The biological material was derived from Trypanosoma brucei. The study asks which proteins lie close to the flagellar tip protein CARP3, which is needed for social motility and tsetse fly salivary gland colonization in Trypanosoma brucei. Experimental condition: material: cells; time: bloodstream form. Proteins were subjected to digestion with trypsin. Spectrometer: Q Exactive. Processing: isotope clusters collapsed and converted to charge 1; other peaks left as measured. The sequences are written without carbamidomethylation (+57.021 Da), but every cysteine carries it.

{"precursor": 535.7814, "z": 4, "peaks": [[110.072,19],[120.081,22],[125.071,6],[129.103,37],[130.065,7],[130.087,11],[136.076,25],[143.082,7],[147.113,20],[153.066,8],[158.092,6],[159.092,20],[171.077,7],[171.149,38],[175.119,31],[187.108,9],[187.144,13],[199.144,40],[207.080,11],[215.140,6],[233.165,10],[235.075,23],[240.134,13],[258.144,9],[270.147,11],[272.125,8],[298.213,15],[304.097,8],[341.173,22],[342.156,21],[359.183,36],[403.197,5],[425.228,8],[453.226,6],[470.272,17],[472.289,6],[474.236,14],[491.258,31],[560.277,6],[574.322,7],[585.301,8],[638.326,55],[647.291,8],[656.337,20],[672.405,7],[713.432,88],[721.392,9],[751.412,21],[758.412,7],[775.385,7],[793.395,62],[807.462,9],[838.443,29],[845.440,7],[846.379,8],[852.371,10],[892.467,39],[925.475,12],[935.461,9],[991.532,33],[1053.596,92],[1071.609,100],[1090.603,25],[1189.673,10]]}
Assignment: EKYASTGDVVVVVHADHSVK (high, 99%)
PTMs: none
Elemental formula: C94H150N26O31
Calculated monoisotopic mass: 2139.0960 Da
Precursor error: +0.2 ppm
Observed mass: 2139.096 Da
Fragment ions: 793.395 is y7; 638.326 is y6-H2O; 892.467 is y8; 129.103 is y1-H2O; 991.532 is y9; 136.076 is immonium Y; 1090.603 is y10; 147.113 is y1; 656.337 is y6; 110.072 is immonium H; 470.272 is y4; 298.213 is VVV internal; 474.236 is b4-H2O; 240.134 is b2-H2O; 130.087 is y1-NH3; 1189.673 is y11; 852.371 is b8; 258.144 is b2; 585.301 is y5; 272.125 is GDV internal; 775.385 is y7-H2O; 403.197 is b3-H2O